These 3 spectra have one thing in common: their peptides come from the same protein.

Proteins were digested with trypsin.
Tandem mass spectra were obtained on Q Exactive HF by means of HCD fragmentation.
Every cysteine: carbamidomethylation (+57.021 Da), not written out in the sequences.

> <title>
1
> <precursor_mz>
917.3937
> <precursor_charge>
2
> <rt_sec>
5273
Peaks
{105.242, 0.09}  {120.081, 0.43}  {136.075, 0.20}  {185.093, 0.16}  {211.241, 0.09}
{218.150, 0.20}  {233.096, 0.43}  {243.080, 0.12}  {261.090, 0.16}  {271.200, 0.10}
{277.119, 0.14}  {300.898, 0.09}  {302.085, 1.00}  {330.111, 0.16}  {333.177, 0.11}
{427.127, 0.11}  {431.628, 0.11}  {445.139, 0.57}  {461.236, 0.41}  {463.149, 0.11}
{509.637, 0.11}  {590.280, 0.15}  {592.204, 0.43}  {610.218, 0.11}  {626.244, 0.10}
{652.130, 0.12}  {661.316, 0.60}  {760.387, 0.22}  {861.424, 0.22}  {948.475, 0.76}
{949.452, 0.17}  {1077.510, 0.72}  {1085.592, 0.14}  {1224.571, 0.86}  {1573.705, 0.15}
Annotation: 120.08: immonium F | 218.15: y(2) | 233.10: a(2) | 243.08: b(2)-H2O | 261.09: b(2) | 277.12: FE internal | 330.11: b(3)-H2O | 333.18: y(3) | 445.14: b(4)-H2O | 461.24: y(5) | 463.15: b(4) | 590.28: y(6) | 592.20: b(5)-H2O | 610.22: b(5) | 661.32: y(7) | 760.39: y(8) | 861.42: y(9) | 1077.51: y(11) | 1224.57: y(12) | 1573.71: y(15)
Peptide call: EMSDFFESTVAEGADAK (prob. 99%)

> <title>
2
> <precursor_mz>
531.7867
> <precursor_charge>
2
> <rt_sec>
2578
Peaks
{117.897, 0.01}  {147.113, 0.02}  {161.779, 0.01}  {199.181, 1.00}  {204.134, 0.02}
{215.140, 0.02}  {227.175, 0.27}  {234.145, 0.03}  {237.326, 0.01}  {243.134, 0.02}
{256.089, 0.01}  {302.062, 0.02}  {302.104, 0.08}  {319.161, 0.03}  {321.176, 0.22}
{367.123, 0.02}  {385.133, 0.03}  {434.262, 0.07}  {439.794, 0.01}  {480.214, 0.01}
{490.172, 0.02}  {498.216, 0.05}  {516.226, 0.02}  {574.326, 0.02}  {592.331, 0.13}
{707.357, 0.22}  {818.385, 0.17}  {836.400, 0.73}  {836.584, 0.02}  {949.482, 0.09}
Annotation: 147.11: y(1) | 199.18: a(2) | 215.14: TI internal | 227.18: b(2) | 234.15: y(2) | 243.13: IE internal | 321.18: y(3) | 434.26: y(4) | 592.33: y(6) | 707.36: y(7) | 818.39: y(8)-H2O | 836.40: y(8) | 949.48: y(9)
Peptide call: LIEDGTISSK (prob. 99%)

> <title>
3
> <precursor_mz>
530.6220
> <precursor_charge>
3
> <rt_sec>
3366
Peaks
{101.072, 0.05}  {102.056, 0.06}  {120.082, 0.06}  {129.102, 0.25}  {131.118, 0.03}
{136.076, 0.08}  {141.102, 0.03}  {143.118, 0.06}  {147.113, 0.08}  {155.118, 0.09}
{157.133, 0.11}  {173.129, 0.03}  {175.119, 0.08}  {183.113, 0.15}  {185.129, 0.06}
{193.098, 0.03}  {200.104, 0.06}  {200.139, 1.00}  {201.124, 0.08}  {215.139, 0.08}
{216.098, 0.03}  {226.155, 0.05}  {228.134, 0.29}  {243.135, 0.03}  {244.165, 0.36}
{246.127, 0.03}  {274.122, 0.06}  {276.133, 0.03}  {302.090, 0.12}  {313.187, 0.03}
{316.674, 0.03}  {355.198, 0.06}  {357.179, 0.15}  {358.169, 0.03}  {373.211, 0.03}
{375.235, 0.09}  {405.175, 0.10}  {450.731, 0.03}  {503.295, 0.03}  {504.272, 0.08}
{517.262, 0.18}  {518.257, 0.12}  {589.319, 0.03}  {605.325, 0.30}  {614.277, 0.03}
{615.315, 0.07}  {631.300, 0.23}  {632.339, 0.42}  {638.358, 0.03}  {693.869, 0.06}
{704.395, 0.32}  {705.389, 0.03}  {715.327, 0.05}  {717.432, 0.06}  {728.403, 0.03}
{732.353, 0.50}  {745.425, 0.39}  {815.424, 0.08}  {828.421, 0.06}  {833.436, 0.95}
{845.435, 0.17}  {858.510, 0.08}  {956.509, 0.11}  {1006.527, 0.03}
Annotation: 101.07: immonium Q | 102.06: immonium E | 120.08: immonium F | 129.10: y(1)-H2O | 147.11: y(1) | 226.16: y(2)-H2O | 244.17: y(2) | 316.67: b(5)++ | 355.20: y(3)-H2O | 358.17: y(7)-NH3++ | 373.21: y(3) | 375.24: b(3) | 405.18: FQE internal | 503.30: b(4) | 517.26: y(5) | 518.26: FQEI internal | 614.28: y(6)-NH3 | 615.32: b(5)-NH3 | 631.30: y(6) | 632.34: b(5) | 715.33: y(7)-NH3 | 717.43: a(6) | 728.40: b(6)-NH3 | 732.35: y(7) | 745.43: b(6) | 828.42: y(8)-NH3 | 845.44: y(8) | 858.51: b(7)
Peptide call: KVFQEIITNGSEPK (prob. 99%)

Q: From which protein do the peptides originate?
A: Aspartyl/glutamyl-tRNA(Asn/Gln) amidotransferase subunit B (gatB, A0A3Q8CX12, Liquorilactobacillus hordei).

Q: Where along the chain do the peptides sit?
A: EMSDFFESTVAEGADAK (323-339), LIEDGTISSK (376-385), KVFQEIITNGSEPK (389-402).

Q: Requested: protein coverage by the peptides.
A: A total of 41 of 476 residues (9%).